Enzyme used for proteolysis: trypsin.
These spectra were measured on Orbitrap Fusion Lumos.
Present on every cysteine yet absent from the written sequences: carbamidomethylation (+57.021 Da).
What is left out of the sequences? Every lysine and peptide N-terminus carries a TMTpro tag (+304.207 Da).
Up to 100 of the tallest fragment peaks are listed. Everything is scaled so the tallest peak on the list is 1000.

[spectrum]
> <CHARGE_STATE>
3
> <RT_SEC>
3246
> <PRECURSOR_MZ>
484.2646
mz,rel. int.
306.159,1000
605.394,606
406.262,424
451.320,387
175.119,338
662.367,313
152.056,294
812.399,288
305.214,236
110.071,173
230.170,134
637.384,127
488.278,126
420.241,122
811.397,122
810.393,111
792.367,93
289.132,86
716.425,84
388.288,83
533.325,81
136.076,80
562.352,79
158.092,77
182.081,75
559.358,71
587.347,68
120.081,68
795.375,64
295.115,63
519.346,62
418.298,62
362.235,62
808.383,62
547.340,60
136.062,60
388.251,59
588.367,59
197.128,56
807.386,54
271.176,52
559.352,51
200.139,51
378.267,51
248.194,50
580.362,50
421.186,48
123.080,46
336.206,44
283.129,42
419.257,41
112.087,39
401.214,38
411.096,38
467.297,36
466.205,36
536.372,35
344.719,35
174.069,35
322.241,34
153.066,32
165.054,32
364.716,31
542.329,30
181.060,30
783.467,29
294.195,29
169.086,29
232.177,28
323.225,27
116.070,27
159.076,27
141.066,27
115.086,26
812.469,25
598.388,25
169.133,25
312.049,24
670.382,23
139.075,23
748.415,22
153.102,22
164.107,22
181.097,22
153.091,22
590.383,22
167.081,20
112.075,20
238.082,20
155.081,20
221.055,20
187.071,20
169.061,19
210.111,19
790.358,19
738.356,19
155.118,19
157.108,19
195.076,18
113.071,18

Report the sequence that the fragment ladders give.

Precursor (3+) at m/z 484.2646: neutral mass 1449.772 Da.

y series, reading in from the C-terminus, initial value water plus a proton (19.018):
y1 451.320: +432.302 = K(+304.21)
y2 580.362: +129.042 = E
y3 637.384: +57.022 = G
MH+ exceeds the last y ion by 813.40, corresponding to an unassigned stretch

b ladder, read from the N-terminal end, beginning with a proton (1.007):
b1 406.262: +405.255 = T with the terminal +304.21
b2 519.346: +113.084 = L/I

Across the two ladders, b 519.346 to the complement of y 637.384: 295.06 = an unassigned stretch

Together the steps give TL<295.06>GEK, with each open stretch written as its mass. L = Leu or Ile.

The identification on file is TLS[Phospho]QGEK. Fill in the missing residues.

- S[Phospho]Q: calculated 295.057, observed 295.06
Its calculated mass is 1449.773 Da, and the precursor gives 1449.772.

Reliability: almost certain, 99%
Annotation: 451.32 y1 | 580.36 y2 | 637.38 y3 | 406.26 b1 | 519.35 b2 | 562.35 y2-H2O | 748.42 y4-NH3 | 588.37 b3-H3PO4 | 716.43 b4-H3PO4 | 378.27 a1 | 305.21 cleaved tag